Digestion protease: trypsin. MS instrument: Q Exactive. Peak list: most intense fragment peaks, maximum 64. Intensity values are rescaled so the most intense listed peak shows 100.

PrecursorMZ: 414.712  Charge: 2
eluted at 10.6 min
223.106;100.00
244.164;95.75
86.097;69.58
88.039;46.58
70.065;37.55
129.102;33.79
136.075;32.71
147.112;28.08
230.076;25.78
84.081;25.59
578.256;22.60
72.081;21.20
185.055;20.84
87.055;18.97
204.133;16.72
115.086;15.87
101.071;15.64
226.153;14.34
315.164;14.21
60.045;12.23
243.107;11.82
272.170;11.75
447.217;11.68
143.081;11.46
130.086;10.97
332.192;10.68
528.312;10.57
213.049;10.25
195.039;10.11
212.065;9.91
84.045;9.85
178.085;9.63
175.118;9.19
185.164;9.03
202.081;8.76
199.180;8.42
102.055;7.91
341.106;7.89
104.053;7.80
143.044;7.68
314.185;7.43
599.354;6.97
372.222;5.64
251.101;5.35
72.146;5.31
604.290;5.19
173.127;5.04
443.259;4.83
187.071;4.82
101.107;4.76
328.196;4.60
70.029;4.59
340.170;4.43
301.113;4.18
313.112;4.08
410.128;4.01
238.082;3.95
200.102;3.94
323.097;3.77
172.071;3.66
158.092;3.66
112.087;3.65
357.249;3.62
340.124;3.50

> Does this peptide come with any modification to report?
No, there is none to report.

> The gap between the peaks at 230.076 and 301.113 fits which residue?
Gap: 71.037 | Match: alanine (A) | Residue mass: 71.037

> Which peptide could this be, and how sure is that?
DNAGNIPK
Reliability: secure

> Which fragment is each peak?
{"70.07": "imm(P)", "84.08": "imm(K-NH3)", "86.10": "imm(L/I)", "87.06": "imm(N)", "88.04": "a1", "101.11": "imm(K)", "129.10": "y1-H2O", "130.09": "y1-NH3", "147.11": "y1", "202.08": "a2", "212.07": "b2-H2O", "213.05": "b2-NH3", "226.15": "y2-H2O", "230.08": "b2", "243.11": "int. NAG", "244.16": "y2", "301.11": "b3", "340.12": "b4-H2O", "341.11": "b4-NH3", "357.25": "y3", "528.31": "y5", "599.35": "y6"}

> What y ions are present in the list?
y1, y2, y3, y5 and y6.